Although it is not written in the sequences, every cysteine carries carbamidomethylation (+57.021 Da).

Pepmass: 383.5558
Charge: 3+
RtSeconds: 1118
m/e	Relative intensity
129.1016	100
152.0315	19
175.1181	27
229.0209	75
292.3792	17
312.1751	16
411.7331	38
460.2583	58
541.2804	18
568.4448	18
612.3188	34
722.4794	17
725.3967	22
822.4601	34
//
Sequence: TKPPIAAHASR (secure)
Elemental formula: C50H85N17O14
Calculated mass: 1147.6462 Da
Cleavages seen: 6 of 10
Source protein: E3 SUMO-protein ligase RanBP2 (RANBP2, P49792)
Taxon: Homo sapiens
Residues the ladder does not order: T1-K2, A7-S10
Matched peaks: y1 +R = 175.1181 | y5 = 541.2804 | y6 +A = 612.3188 | y7 +I = 725.3967 | y8 +P = 822.4601 | y8++ = 411.7331 | y9++ +P = 460.2583

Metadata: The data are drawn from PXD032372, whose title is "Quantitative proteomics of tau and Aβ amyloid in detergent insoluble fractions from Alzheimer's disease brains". The biological material was derived from Homo sapiens. Sample conditions: material: frontal cortex; clinical group: Alzheimer's disease. Digestion enzyme: trypsin. The fragmentation method was HCD, and the measurements were made on Orbitrap Eclipse.